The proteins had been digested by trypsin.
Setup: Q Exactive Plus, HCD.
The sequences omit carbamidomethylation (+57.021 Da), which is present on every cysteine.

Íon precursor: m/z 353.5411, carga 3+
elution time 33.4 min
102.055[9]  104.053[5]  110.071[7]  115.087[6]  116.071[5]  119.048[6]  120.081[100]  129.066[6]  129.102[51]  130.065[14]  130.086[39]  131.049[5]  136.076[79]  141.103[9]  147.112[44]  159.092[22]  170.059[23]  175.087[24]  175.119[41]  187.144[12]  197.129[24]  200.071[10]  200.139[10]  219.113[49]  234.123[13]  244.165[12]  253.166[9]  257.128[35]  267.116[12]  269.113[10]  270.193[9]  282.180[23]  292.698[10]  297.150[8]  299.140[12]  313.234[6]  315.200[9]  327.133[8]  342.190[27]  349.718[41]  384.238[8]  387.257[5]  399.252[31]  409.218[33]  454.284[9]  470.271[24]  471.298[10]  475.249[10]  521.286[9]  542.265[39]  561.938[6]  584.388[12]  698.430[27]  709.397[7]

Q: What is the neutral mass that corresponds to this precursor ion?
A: Multiplying (m/z − 1.00728) by 3 gives a neutral mass of 1057.601 Da.

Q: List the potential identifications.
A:
1) NFVNIRPAK | 0.99

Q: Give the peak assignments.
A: 120.081 -> imm(F) | 129.102 -> y1-H2O | 130.086 -> y1-NH3 | 147.112 -> y1 | 200.139 -> y2-H2O | 234.123 -> a2 | 292.698 -> y5^2 | 315.200 -> y3 | 349.718 -> y6^2 | 399.252 -> y7^2 | 471.298 -> y4 | 584.388 -> y5 | 698.430 -> y6

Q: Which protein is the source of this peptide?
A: 2'-5'-oligoadenylate synthase 3 (OAS3, Q9Y6K5), residues 190 to 198.

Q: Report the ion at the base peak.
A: m/z 120.081 corresponds to imm(F), i.e. the immonium ion of phenylalanine.